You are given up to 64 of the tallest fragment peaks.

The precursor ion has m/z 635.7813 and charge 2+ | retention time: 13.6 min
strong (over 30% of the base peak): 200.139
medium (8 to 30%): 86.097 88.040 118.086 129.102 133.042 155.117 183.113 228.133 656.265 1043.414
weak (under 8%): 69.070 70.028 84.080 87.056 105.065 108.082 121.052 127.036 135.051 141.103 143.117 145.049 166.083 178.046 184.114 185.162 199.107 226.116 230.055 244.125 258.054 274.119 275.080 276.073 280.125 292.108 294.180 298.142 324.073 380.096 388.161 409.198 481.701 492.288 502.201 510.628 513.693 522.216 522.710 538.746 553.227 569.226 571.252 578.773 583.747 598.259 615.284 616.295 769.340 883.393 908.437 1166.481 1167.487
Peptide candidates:
1) NIC(cam)NISC(cam)DKF (prob. 99%)
Chemical formula: C52H83N15O18S2
Theoretical neutral mass: 1269.5482 Da
Intensity explained: 65%
Backbone bonds with an ion: 8 of 9
Precursor neutral mass: 1269.548 Da
Order taken from the database: N1-I2
Fragment ions:
* 166.083 = y1
* 294.180 = y2
* 409.198 = y3
* 569.226 = y4
* 656.265 = y5
* 769.340 = y6
* 883.393 = y7
* 1043.414 = y8
* 522.216 = y8^2+
* 228.133 = b2
* 388.161 = b3
* 502.201 = b4
* 615.284 = b5
* 553.227 = b9^2+
* 513.693 = y8-17^2+
* 598.259 = b5-17
* 87.056 = a1
* 200.139 = a2
* 244.125 = internal DK
* 274.119 = internal IC(cam)
* 275.080 = internal C(cam)N
* 84.080 = immonium K-17
* 86.097 = immonium L/I
* 88.040 = immonium D
* 133.042 = immonium C(cam)

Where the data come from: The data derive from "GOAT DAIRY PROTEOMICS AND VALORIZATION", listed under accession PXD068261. Biological source: Capra hircus. Conditions of this sample: strain: Murciano-Granadina; material: mature milk whey; time: full lactation; method: reversed-phase LC-MS/MS, positive mode, Q-TOF. The digest was prepared with trypsin.